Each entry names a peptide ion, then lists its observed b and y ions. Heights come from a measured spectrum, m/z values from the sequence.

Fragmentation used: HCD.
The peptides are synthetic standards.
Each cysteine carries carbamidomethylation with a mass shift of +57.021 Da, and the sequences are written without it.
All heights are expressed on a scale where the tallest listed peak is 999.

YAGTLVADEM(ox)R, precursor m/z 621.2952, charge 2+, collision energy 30
175.119 30 y(1)
235.108 569 b(2)
292.129 220 b(3)
322.154 100 y(2)
393.177 250 b(4)
451.197 190 y(3)
506.261 100 b(5)
566.224 260 y(4)
637.261 999 y(5)
736.329 929 y(6)
849.413 500 y(7)
950.461 140 y(8)
1007.483 639 y(9)
1078.520 140 y(10)

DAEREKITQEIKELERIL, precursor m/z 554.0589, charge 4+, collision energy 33
132.102 310 y(1)
187.071 370 b(2)
245.186 619 y(2)
316.114 50 b(3)
322.211 100 y(5) 2+
365.180 150 b(6) 2+
386.732 20 y(6) 2+
401.287 220 y(3)
421.722 599 b(7) 2+
424.250 20 y(10) 3+
450.779 440 y(7) 2+
457.933 100 y(11) 3+
472.246 260 b(8) 2+
481.260 50 b(12) 3+
495.628 40 y(12) 3+
507.321 519 y(8) 2+
524.274 400 b(13) 3+
530.330 709 y(4)
536.275 150 b(9) 2+
538.326 50 y(13) 3+
561.969 120 b(14) 3+
571.843 150 y(9) 2+
600.796 539 b(10) 2+
633.374 110 y(15) 3+
635.872 230 y(10) 2+
657.016 100 b(16) 3+
657.338 400 b(11) 2+
676.388 470 y(16) 3+
686.396 999 y(11) 2+
694.711 30 b(17) 3+
700.067 100 y(17) 3+
721.386 160 b(12) 2+
729.353 519 b(6)
742.938 250 y(12) 2+
772.456 709 y(6)
785.907 70 b(13) 2+
842.437 120 b(7)
900.551 250 y(7)
1013.635 50 y(8)
1142.678 40 y(9)
1200.585 20 b(10)

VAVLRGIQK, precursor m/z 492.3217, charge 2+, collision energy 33
147.113 569 y(1)
171.113 739 b(2)
270.181 140 b(3)
275.171 100 y(2)
301.193 10 y(5) 2+
357.735 20 y(6) 2+
407.269 310 y(7) 2+
442.787 609 y(8) 2+
445.277 100 y(4)
539.366 150 b(5)
596.388 90 b(6)
601.378 160 y(5)
709.472 509 b(7)
714.462 559 y(6)
813.531 999 y(7)
837.531 500 b(8)
884.568 789 y(8)

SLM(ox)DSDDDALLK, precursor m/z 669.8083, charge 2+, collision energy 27
147.113 170 y(1)
201.123 310 b(2)
260.197 190 y(2)
348.159 90 b(3)
373.281 70 y(3)
444.318 100 y(4)
463.186 70 b(4)
550.218 30 b(5)
559.345 70 y(5)
569.750 999 y(10) 2+
626.292 130 y(11) 2+
674.372 100 y(6)
789.399 210 y(7)
876.431 370 y(8)
895.299 10 b(8)
966.336 20 b(9)
991.458 719 y(9)
1079.420 20 b(10)
1138.493 500 y(10)

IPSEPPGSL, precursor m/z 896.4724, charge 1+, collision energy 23
211.144 10 b(2)
373.208 20 y(4)
427.219 50 b(4)
470.261 999 y(5)
524.271 70 b(5)
599.304 20 y(6)
621.324 10 b(6)
678.346 40 b(7)
686.336 20 y(7)
765.378 90 b(8)
783.388 110 y(8)

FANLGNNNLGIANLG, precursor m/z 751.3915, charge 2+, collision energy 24
189.123 999 y(2)
303.166 409 y(3)
333.156 522 b(3)
374.203 454 y(4)
446.240 272 b(4)
544.309 272 y(6)
958.474 477 b(9)
1015.496 999 b(10)
1128.580 659 b(11)
1199.617 590 b(12)
1313.660 636 b(13)

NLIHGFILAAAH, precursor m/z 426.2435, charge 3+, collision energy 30
156.077 999 y(1)
185.098 40 y(4) 2+
227.114 370 y(2)
228.134 60 b(2)
241.640 80 y(5) 2+
298.151 300 y(3)
341.218 30 b(3)
369.188 739 y(4)
468.756 240 y(9) 2+
478.277 60 b(4)
482.272 390 y(5)
525.298 50 y(10) 2+
525.808 30 b(10) 2+
535.299 110 b(5)
581.840 10 y(11) 2+
595.356 80 y(6)
682.367 280 b(6)
742.425 20 y(7)
795.451 140 b(7)
799.446 120 y(8)

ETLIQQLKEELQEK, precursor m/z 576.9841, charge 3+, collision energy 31
147.113 135 y(1)
231.098 54 b(2)
276.155 67 y(2)
344.182 13 b(3)
404.214 54 y(3)
452.243 122 y(7) 2+
508.785 81 y(8) 2+
517.298 95 y(4)
572.814 175 y(9) 2+
636.843 797 y(10) 2+
646.341 95 y(5)
693.385 999 y(11) 2+
749.927 540 y(12) 2+
775.383 243 y(6)
800.451 81 y(13) 2+
903.478 175 y(7)
1016.562 175 y(8)
1144.621 67 y(9)
1272.679 27 y(10)